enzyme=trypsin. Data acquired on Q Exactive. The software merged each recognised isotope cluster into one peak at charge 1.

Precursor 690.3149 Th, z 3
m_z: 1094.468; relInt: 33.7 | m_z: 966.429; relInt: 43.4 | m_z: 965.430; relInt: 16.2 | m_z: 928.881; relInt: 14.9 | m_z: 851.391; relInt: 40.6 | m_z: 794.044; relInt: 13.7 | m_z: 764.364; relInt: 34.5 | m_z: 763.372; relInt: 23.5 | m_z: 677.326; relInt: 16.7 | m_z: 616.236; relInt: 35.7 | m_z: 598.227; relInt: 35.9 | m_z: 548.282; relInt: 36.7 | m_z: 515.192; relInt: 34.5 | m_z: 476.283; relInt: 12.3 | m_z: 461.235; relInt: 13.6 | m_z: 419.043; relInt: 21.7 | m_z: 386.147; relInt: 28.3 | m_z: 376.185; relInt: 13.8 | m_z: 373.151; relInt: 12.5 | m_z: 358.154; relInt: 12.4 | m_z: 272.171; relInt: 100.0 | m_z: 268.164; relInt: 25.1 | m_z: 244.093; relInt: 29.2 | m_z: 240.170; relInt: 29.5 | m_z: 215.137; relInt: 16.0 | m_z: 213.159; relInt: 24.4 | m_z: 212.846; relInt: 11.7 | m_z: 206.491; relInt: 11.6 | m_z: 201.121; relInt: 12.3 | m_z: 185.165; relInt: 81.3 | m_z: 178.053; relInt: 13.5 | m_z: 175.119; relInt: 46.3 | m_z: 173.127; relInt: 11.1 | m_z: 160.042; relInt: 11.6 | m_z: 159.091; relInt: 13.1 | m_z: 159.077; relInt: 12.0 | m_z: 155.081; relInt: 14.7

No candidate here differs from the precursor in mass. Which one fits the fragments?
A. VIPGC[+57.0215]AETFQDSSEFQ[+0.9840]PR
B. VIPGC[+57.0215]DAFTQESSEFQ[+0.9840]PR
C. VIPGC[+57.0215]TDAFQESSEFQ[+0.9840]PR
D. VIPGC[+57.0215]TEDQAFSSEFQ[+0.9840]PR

A
Matched b and y ions per candidate: 10 for A, 8 for B, 8 for C and 8 for D.

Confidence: 98%
Fragment ions: y2 272.171, a2 185.165, y1 175.119, y8 966.429, y7 851.391, y4 548.282, int PGC[+57.0215]AET 616.236, int PGC[+57.0215]AE 515.192, y6 764.364, y9 1094.468, int QD 244.093, int PGC[+57.0215]A 386.147, int IPG 268.164, b2 213.159, y5 677.326, y16^2 928.881, int PG 155.081